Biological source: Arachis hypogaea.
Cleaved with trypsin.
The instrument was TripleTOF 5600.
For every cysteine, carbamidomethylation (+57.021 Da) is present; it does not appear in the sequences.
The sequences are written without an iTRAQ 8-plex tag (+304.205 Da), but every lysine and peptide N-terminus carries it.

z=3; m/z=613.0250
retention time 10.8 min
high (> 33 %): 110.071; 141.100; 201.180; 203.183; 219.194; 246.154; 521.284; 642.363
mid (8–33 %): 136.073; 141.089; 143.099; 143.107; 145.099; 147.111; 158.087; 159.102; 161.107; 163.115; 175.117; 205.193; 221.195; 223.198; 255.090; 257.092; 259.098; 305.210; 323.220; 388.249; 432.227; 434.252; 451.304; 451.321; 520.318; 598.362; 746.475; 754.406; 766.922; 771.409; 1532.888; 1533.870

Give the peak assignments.
175.117 is y1 +R | 246.154 is y2 +A | 432.227 is y4 +GE | 642.363 is y6 +PL | 771.409 is y7 +E | 521.284 is b2 +TD | 598.362 is b5^2 +KIE

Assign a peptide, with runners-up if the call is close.
TDKIEPLGEAR - high